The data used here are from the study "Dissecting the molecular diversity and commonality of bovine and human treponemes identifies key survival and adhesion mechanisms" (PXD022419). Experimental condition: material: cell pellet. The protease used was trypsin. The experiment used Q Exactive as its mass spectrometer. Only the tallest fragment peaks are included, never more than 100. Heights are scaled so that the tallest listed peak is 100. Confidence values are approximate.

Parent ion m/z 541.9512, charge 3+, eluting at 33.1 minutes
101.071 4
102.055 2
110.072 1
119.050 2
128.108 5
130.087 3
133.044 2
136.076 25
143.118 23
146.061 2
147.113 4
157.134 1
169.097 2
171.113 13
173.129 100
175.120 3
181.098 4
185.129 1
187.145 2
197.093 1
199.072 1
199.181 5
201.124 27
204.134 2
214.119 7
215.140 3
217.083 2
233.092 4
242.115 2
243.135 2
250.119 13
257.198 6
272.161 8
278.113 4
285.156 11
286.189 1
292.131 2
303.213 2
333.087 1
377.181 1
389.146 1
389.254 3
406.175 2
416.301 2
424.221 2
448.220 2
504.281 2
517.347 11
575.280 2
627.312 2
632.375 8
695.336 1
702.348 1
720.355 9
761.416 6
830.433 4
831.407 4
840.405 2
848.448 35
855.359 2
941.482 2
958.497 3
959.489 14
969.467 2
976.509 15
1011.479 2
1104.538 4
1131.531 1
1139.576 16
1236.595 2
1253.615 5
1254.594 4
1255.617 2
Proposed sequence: SLAVNYQSEDTLRK (near certain, 99%)
Calculated mass: 1622.8264 Da; Error: +3.3 ppm; Protein: DUF4139 domain-containing protein (HMPREF9195_00629, A0AA87TFT8); Location: 82-95; Measured neutral mass: 1622.832 Da; Residues whose order the peaks leave open: S1-L2
Peak identities: 147.113 [y1], 303.213 [y2], 416.301 [y3], 517.347 [y4], 632.375 [y5], 761.416 [y6], 848.448 [y7], 976.509 [y8], 1139.576 [y9], 1253.615 [y10], 627.312 [y10++], 201.124 [b2], 272.161 [b3], 130.087 [y1-NH3], 286.189 [y2-NH3], 830.433 [y7-H2O], 958.497 [y8-H2O], 959.489 [y8-NH3], 1236.595 [y10-NH3], 173.129 [a2], 143.118 [internal-AV-CO], 157.134 [internal-LA-CO], 171.113 [internal-AV], 185.129 [internal-LA], 187.145 [internal-TL-CO], 199.072 [internal-SE-H2O], 214.119 [internal-VN], 215.140 [internal-TL], 217.083 [internal-SE], 250.119 [internal-NY-CO], 278.113 [internal-NY], 285.156 [internal-AVN], 292.131 [internal-YQ], 377.181 [internal-VNY], 406.175 [internal-NYQ], 448.220 [internal-AVNY], 101.071 [imm Q], 102.055 [imm E], 136.076 [imm Y]